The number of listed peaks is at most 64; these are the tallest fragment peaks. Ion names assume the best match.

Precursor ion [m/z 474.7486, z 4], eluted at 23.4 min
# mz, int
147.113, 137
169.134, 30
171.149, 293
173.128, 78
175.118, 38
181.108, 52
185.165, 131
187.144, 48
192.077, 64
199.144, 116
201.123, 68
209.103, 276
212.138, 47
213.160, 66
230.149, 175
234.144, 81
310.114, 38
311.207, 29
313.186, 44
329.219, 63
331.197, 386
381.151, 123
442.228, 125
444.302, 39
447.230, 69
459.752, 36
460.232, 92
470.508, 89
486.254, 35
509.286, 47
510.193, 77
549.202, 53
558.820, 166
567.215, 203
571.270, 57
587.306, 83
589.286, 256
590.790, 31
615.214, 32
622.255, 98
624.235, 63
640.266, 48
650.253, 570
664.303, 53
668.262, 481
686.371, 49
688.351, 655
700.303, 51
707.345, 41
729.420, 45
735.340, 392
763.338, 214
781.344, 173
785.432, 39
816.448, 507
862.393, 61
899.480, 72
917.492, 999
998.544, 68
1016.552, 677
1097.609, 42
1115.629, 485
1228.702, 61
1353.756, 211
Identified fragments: 147.11 y1; 171.15 internal-VV-CO; 173.13 internal-VT-CO; 181.11 a2; 185.17 internal-IV-CO; 199.14 internal-VV; 201.12 internal-VT; 209.10 b2; 212.14 internal-TK-H2O; 213.16 internal-IV; 230.15 internal-TK; 234.14 y2; 310.11 internal-HGD; 311.21 internal-VTK-H2O; 313.19 y3-H2O; 329.22 internal-VTK; 331.20 y3; 381.15 b4; 442.23 y4-H2O; 486.25 internal-KVEE; 510.19 b5; 549.20 b6-H2O; 567.22 b6; 571.27 y5-H2O; 589.29 y5; 640.27 a7; 650.25 b7-H2O; 668.26 b7; 688.35 y6; 763.34 b8-H2O; 781.34 b8; 816.45 y7; 899.48 y8-H2O; 917.49 y8; 998.54 y9-H2O; 1016.55 y9; 1097.61 y10-H2O; 1115.63 y10; 1228.70 y11
Sequence: AHGDEGTIVVTKVEEPSK - 99%
Mods: none | Molecular formula: C81H134N22O30 | Precursor mass error: +0.9 ppm | Bonds covered: 14 of 17 | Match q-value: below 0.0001 | From protein: Mannose-1-phosphate guanyltransferase (SMACR_07928, A0A8S8ZBS7) | Position in protein: 126-143 | Species: Sordaria macrospora | Observed mass: 1894.965 Da | Order not fixed by the main ion series: A1-H2, G3-D4

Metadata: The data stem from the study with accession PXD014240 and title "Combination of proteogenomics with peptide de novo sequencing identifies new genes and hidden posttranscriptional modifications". Organism of origin: Sordaria macrospora. Sample conditions: strain: R19027 (wild type); genotype: wild type; genome: PRJNA391581; material: mycelium; time: 7 days; medium: BMM liquid medium; method: trypsin digestion, pH 8. The peptides come from proteins digested with trypsin.